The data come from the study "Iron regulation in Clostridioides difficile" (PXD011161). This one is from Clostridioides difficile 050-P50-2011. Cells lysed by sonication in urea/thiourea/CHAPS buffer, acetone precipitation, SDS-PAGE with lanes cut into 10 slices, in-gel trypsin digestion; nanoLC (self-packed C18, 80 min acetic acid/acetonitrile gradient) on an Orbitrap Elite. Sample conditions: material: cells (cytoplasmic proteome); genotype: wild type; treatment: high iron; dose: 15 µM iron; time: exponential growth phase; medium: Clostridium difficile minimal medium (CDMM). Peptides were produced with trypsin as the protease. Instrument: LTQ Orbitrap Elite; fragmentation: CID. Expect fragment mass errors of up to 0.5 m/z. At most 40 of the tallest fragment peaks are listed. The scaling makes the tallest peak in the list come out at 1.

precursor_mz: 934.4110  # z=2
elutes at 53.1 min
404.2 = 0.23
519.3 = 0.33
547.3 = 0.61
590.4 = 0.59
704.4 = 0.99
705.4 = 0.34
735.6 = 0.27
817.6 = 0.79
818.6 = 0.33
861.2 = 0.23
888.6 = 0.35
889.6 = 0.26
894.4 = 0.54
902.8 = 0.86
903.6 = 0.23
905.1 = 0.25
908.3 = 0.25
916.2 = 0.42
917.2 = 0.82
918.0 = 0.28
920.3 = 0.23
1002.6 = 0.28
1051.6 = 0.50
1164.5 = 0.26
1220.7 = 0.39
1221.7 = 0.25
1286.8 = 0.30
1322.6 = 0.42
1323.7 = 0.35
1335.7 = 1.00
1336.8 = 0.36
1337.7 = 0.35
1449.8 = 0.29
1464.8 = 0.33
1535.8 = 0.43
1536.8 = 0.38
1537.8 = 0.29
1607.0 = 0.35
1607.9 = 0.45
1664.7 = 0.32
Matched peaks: 1335.7 = y12, 704.4 = y7, 817.6 = y8, 590.4 = y6, 1051.6 = b9, 1535.8 = y14, 1220.7 = y11, 1536.8 = y14 iso1, 1336.8 = y12 iso1, 888.6 = y9, 1607.0 = y15, 705.4 = y7 iso1, 818.6 = y8 iso1, 519.3 = y5, 1464.8 = b13, 1664.7 = b15, 1002.6 = y10, 889.6 = y9 iso1, 1164.5 = b10, 1221.7 = y11 iso1, 404.2 = y4
Candidates:
* NM[Oxidation]ASIDW[Dioxidation]NALNADAEGK (prob. 0.90)
Mods: oxidation on M2 and dioxidation on W7
Theoretical neutral mass: 1866.8054 Da
Error: +1.1 ppm
Matched intensity: 55%
Neutral mass: 1866.807 Da